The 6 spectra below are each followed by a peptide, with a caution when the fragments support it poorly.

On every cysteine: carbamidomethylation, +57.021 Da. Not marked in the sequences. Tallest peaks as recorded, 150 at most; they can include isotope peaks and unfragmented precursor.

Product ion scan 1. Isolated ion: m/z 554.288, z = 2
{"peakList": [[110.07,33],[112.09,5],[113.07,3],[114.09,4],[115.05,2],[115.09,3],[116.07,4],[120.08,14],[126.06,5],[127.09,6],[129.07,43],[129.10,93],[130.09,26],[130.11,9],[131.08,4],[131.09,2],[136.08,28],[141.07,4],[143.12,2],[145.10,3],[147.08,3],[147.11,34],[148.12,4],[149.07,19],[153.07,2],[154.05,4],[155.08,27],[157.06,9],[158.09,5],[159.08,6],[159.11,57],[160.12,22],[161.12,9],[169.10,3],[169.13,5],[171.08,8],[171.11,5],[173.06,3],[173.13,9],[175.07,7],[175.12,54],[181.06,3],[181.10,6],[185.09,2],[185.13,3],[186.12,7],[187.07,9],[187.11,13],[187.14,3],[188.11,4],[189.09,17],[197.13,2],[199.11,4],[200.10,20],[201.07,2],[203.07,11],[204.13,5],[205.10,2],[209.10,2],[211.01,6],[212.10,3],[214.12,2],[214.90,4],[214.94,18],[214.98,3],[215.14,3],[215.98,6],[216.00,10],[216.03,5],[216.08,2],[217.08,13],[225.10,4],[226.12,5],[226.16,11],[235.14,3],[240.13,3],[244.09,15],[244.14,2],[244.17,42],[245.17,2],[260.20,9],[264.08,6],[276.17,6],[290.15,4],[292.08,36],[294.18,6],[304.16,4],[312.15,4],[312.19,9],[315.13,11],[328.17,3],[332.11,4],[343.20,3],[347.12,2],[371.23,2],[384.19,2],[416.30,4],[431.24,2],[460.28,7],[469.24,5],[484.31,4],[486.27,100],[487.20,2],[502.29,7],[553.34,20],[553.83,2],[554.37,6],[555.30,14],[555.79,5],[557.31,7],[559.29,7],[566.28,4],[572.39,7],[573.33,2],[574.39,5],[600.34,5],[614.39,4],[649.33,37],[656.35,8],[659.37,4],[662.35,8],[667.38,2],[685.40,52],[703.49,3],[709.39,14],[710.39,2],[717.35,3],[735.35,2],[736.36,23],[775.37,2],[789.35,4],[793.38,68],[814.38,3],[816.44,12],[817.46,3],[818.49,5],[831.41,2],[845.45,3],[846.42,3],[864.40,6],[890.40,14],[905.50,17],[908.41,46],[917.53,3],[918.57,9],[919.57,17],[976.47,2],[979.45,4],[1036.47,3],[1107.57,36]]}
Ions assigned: 147.11 y1+ | 244.17 y2+ | 614.39 y5+ | 818.49 y7+ | 905.50 y8+ | 203.07 b2+ | 347.12 b4+ | 735.35 b7+ | 864.40 b8+ | 129.10 y1-H2O+ | 130.09 y1-NH3+ | 226.16 y2-H2O+ | 717.35 b7-H2O+ | 175.07 a2+ | 1107.57 precursor+ | 120.08 imm(F) | 130.11 y1-H2O+ 13C | 131.09 y1-NH3+ 13C | 148.12 y1+ 13C | 245.17 y2+ 13C
Rank 1: SDSGFKIEPK
Posterior probability: 45%

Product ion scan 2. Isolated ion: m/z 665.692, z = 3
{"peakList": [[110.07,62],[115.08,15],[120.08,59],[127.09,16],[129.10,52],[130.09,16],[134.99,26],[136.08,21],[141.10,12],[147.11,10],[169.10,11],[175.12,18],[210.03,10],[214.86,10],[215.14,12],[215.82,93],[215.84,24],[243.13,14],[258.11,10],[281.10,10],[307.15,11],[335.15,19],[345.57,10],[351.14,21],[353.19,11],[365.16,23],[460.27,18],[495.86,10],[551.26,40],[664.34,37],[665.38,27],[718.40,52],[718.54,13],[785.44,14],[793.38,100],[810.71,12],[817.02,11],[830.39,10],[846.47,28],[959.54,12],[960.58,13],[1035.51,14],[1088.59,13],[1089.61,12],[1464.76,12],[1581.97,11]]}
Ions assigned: -
Rank 1: unassigned

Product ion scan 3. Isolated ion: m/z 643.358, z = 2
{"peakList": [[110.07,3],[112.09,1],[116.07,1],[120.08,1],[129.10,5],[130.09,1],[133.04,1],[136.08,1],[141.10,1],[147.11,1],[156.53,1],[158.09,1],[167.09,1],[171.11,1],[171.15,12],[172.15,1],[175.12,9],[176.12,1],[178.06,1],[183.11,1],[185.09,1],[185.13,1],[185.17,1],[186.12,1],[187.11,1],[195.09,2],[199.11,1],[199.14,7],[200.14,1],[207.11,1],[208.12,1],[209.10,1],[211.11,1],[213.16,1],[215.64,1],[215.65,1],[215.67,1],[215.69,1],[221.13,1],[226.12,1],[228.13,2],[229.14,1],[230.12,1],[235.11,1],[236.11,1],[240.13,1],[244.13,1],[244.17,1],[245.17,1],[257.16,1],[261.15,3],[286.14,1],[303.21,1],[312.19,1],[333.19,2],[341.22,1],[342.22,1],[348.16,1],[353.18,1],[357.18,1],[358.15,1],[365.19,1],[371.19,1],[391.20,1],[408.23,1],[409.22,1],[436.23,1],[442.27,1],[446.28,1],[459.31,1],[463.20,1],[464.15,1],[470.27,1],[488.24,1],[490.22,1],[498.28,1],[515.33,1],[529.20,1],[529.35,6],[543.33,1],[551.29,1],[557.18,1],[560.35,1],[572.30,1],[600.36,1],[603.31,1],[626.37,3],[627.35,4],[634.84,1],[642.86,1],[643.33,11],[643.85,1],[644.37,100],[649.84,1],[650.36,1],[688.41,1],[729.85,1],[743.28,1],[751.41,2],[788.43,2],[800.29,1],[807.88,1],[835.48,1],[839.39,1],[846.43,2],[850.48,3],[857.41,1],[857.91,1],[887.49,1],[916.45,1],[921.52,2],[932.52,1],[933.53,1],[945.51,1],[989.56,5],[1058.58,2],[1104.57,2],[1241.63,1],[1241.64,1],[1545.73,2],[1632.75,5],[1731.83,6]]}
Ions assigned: 175.12 y1+ | 551.29 y5+ | 650.36 y6+ | 751.41 y7+ | 850.48 y8+ | 921.52 y9+ | 1058.58 y10+ | 228.13 b2+ | 365.19 b3+ | 436.23 b4+ | 158.09 y1-NH3+ | 211.11 b2-NH3+ | 348.16 b3-NH3+ | 200.14 a2+ | 634.84 precursor-NH3++ | 110.07 imm(H) | 112.09 imm(R-NH3) | 136.08 imm(Y) | 176.12 y1+ 13C | 229.14 b2+ 13C
Rank 1: LNHAVTVVGYGR
Posterior probability: 90%
Modified residues: none
Calculated mass: 1284.6939 Da
Protein: Uncharacterized protein (LOC100824220, I1IIB6)
Stretches of unproven order: L1-N2, V8-G11

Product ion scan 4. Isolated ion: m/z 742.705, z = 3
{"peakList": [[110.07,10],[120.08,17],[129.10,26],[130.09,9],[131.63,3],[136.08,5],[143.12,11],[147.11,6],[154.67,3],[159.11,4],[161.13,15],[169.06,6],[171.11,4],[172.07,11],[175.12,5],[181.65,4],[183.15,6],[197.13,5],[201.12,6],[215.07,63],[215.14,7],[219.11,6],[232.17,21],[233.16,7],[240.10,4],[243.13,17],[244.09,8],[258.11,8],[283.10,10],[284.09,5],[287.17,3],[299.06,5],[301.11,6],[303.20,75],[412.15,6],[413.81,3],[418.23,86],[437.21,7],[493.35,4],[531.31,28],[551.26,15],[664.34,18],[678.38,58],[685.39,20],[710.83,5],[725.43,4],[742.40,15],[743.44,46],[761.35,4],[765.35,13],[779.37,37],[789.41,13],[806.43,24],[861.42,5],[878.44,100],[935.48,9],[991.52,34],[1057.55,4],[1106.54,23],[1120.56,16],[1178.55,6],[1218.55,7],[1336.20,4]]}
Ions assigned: -
Rank 1: unknown

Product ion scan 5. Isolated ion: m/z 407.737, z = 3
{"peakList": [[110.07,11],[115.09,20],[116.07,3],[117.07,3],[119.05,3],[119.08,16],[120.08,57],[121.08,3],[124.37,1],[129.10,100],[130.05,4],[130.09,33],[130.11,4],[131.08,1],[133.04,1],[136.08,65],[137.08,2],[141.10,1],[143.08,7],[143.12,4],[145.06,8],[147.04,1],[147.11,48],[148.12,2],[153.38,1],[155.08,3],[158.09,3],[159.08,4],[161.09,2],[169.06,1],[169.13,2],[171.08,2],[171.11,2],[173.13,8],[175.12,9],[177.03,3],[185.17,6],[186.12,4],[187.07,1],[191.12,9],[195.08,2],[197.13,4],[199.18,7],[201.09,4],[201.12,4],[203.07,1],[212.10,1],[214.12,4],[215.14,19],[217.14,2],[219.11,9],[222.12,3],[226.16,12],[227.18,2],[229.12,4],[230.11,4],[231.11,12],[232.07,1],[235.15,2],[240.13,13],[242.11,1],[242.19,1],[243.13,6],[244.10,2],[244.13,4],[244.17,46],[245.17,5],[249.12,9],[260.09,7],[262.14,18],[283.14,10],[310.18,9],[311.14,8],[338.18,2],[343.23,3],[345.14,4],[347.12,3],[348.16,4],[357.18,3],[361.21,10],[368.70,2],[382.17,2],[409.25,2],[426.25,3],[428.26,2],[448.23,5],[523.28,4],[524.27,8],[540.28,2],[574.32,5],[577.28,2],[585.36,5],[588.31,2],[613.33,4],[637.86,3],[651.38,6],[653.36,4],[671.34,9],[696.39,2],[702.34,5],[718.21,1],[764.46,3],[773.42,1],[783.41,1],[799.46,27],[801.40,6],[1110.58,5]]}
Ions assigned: -
Rank 1: no confident match

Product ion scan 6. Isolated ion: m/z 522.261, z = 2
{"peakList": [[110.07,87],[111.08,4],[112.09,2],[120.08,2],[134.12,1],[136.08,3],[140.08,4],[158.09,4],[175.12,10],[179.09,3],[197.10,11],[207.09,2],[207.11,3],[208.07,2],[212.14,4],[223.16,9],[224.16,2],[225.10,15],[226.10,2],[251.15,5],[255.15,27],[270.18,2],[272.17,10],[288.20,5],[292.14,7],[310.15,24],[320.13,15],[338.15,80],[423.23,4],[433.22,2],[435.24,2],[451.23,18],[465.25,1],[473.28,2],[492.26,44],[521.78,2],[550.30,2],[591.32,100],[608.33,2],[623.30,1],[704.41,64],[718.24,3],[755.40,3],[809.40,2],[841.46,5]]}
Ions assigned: -
Rank 1: no confident match

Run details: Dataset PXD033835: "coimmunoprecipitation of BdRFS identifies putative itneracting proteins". Species sampled: Brachypodium distachyon. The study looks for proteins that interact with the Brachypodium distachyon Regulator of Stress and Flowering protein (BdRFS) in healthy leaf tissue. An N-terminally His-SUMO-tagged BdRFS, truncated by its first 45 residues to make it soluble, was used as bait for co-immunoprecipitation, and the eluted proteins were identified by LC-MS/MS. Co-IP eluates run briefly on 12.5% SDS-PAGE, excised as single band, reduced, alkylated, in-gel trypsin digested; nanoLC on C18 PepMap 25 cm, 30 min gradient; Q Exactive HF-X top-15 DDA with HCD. Enzymatic digestion was performed using trypsin. Fragment m/z values are singly charged equivalents where a charge could be assigned, and as recorded otherwise.